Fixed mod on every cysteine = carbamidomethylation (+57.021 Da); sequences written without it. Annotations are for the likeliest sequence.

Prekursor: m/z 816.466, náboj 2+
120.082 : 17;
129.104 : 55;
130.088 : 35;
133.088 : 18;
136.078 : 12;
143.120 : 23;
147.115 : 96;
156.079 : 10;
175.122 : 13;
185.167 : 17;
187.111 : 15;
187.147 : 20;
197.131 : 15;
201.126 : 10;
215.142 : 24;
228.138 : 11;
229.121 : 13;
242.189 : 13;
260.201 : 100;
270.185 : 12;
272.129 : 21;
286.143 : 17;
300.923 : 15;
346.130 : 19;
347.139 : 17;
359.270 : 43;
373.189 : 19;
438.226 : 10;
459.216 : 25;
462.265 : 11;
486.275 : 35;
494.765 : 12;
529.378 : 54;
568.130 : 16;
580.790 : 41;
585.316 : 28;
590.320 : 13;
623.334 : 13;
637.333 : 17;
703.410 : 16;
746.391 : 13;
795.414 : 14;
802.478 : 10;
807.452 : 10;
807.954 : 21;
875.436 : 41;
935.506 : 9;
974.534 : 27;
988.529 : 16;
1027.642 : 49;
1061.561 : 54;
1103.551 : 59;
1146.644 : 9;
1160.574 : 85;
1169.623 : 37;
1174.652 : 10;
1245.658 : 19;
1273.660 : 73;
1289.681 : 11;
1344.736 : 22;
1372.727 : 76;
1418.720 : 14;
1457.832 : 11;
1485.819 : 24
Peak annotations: y1-H2O at 129.104, y1-NH3 at 130.088, imm Y at 136.078, y1 at 147.115, internal-ID-CO at 201.126, internal-ID at 229.121, y2-H2O at 242.189, y2 at 260.201, internal-GIV at 270.185, internal-IDG at 286.143, y3 at 359.270, b3 at 373.189, b7++ at 438.226, b4 at 486.275, b8++ at 494.765, y5 at 529.378, b10++ at 580.790, b11++ at 637.333, b6 at 746.391, parent-H2O++ at 807.452, parent-NH3++ at 807.954, b7 at 875.436, b8 at 988.529, b9 at 1103.551, b10 at 1160.574, a11 at 1245.658, b11 at 1273.660, a12 at 1344.736, b12 at 1372.727, b13 at 1485.819
Proposed sequence: RSELPYEIDGIVIK
Posterior probability: 0.99
Could also be: none found
Formula: C74H122N18O23
Intensity explained: 62%
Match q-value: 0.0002
Source protein: DNA ligase (ligA, A0A7Z8D0D8)
Residues: 277-290
Observed mass: 1630.917 Da
Order not shown by the fragments: R1-E3, P5-Y6

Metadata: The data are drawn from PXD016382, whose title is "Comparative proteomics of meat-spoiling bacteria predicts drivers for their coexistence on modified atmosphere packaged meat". The sample: material: bacterial cells; medium: meat simulation medium; time: exponential growth phase. The digesting enzyme was trypsin. MS/MS on Q Exactive HF-X, fragmentation by HCD.